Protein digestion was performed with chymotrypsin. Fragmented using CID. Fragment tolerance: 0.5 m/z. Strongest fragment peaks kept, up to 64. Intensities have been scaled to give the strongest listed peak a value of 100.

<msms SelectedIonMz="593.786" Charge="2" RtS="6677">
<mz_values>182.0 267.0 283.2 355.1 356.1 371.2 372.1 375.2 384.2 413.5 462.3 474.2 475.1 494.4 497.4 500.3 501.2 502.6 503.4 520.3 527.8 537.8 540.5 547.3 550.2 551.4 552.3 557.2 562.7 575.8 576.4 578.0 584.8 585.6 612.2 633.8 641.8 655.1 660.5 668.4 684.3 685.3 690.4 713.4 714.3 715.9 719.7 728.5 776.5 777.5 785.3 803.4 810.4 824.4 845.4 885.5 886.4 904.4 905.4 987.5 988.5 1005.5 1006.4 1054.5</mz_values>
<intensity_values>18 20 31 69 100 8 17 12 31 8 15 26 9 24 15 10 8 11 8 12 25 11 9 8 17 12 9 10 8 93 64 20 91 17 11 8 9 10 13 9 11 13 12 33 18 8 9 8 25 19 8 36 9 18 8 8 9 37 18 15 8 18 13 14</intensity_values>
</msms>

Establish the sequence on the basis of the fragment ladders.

For precursor m/z 593.786 and charge 2+: neutral mass 1185.557 Da.

With water plus a proton (19.018) as the starting point, the y ladder from the C-terminus reads:
y1 182.0: +163.0 = Y
y2 283.2: +101.2 = T
y3 384.2: +101.0 = T
y4 497.4: +113.2 = L/I
y5 612.2: +114.8 = D
y6 713.4: +101.2 = T
Difference between MH+ and the last y ion: 473.2 = residues left unassigned

The b ions, taken from the N-terminus, build up from a proton (1.007):
b? 375.2: +374.2 = residues left unassigned
b? 474.2: +99.0 = V
b? 690.4: +216.2 = a gap that could be D + T, or E + S
b? 803.4: +113.0 = L/I
b? 904.4: +101.0 = T
b? 1005.5: +101.1 = T
Spacing between the final b ion and MH+ minus water: 163.1 = Y

Combined: {374.2}VTDLTTY. These steps give only the mass of each gap. Read L as L or I.

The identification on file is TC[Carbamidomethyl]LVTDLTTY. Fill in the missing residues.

TC[Carbamidomethyl]L weighs 374.162, for the gap of 374.2.
The whole peptide comes to 1185.559 Da, against 1185.557 measured.

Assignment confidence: 0.99
Fragment ions:
  182.0 y1
  283.2 y2
  375.2 b3
  384.2 y3
  474.2 b4
  475.1 b4 13C
  497.4 y4
  547.3 a5
  557.2 b5-18
  584.8 precursor-18^2
  612.2 y5
  690.4 b6
  713.4 y6
  714.3 y6 13C
  785.3 b7-18
  803.4 b7
  886.4 b8-18
  904.4 b8
  905.4 b8 13C
  987.5 b9-18
  1005.5 b9
  1006.4 b9 13C